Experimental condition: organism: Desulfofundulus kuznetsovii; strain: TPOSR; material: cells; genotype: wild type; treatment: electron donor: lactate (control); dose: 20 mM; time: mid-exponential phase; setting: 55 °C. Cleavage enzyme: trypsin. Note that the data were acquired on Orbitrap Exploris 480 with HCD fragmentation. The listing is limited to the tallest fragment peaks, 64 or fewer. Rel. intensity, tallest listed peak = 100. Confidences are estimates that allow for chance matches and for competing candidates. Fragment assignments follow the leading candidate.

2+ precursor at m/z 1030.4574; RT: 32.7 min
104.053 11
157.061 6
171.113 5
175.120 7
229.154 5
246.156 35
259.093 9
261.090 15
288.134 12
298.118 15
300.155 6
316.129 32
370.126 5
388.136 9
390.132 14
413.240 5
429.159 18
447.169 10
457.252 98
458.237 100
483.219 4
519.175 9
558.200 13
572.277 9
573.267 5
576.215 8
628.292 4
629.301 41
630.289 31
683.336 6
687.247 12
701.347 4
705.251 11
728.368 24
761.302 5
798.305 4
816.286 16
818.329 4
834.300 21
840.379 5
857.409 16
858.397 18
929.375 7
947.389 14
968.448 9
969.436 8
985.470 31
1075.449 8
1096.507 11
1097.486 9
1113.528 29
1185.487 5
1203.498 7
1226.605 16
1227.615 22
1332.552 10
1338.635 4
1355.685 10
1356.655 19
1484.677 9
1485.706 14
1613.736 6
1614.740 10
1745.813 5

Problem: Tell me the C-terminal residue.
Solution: Arginine, symbol R.

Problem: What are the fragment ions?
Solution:
175.120,y1 +R
246.156,y2 +A
457.252,y4 +PN
572.277,y5 +D
629.301,y6 +G
728.368,y7 +V
857.409,y8 +E
985.470,y9 +Q
1113.528,y10 +Q
1226.605,y11 +L
1484.677,y13 +EE
1613.736,y14 +E
316.129,b2 +EW
447.169,b3 +M
576.215,b4 +E
705.251,b5 +E
834.300,b6 +E
947.389,b7 +L
1075.449,b8 +Q
1203.498,b9 +Q
1332.552,b10 +E
840.379,y8-NH3
968.448,y9-NH3
1096.507,y10-NH3
1338.635,y12-NH3
298.118,b2-H2O
429.159,b3-H2O
558.200,b4-H2O
687.247,b5-H2O
816.286,b6-H2O
929.375,b7-H2O
1185.487,b9-H2O
288.134,a2
259.093,internal-EE
261.090,internal-ME
370.126,internal-EEE-H2O
388.136,internal-EEE
390.132,internal-MEE
519.175,internal-MEEE
104.053,M immonium
1227.615,y11 isotope
1614.740,y14 isotope

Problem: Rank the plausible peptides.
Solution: EWMEEELQQEVGDPNAR [0.99]

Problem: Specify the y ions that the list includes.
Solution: y1, y2, y4, y5, y6, y7, y8, y9, y10, y11, y13 and y14.

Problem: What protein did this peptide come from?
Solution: Fe-S oxidoreductase (SAMN02745218_01610, A0A1M4ZJQ8, Desulfofundulus australicus), residues 141 to 157; number of other genes with the same peptide: 2.

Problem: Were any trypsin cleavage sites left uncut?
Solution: None present.

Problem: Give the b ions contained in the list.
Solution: b2, b3, b4, b5, b6, b7, b8, b9 and b10.